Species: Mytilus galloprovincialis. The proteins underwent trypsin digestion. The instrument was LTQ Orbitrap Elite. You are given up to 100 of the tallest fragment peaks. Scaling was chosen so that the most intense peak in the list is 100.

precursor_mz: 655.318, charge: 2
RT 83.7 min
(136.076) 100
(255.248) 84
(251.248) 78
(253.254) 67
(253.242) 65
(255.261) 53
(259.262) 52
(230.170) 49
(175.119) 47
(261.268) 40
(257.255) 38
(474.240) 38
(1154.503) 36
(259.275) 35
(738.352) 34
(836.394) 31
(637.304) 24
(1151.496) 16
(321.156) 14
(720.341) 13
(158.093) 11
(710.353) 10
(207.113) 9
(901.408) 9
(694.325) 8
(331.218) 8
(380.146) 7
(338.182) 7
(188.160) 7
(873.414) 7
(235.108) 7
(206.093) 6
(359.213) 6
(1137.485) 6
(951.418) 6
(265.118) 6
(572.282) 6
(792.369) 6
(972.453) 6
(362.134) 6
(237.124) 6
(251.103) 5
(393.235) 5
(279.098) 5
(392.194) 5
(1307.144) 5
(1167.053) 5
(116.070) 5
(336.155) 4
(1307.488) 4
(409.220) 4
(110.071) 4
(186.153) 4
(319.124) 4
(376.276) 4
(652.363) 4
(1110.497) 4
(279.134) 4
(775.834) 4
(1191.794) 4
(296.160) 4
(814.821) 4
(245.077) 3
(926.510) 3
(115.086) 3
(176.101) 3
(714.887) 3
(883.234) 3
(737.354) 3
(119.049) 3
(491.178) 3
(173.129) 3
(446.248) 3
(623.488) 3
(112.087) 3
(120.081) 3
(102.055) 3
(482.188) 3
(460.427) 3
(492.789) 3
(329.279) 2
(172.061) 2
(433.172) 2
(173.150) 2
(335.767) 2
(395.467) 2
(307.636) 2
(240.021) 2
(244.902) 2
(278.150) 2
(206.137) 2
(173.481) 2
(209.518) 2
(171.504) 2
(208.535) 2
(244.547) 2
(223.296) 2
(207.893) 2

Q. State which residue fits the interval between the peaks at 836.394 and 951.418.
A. The gap comes to 115.024. The residue that fits is asparagine (N) with deamidation, residue mass 115.027.

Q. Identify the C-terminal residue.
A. Arginine [R].

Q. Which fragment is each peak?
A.
| m/z | ion |
|---|---|
| 175.119 | y_1 |
| 338.182 | y_2 |
| 409.220 | y_3 |
| 572.282 | y_4 |
| 836.394 | y_6 |
| 951.418 | y_7 |
| 359.213 | b_1 |
| 474.240 | b_2 |
| 637.304 | b_3 |
| 738.352 | b_4 |
| 901.408 | b_5 |
| 972.453 | b_6 |
| 158.093 | y_1-17 |
| 321.156 | y_2-17 |
| 392.194 | y_3-17 |
| 720.341 | b_4-18 |
| 331.218 | a_1 |
| 446.248 | a_2 |
| 710.353 | a_4 |
| 873.414 | a_5 |
| 336.155 | int TYA |
| 362.134 | int N[Deamidated]YT-18 |
| 380.146 | int N[Deamidated]YT |
| 102.055 | Imm-E |
| 112.087 | Imm-R-17 |
| 136.076 | Imm-Y |
| 230.170 | whole tag |

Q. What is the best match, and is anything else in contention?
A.
1. [TMT6plex]-EN[Deamidated]YTYAYR | 99%

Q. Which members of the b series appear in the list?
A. b1, b2, b3, b4, b5 and b6.

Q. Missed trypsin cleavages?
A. Missed cleavages: none.

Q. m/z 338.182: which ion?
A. m/z 338.182 is y_2: the last 2 residues (YR), charge 1+.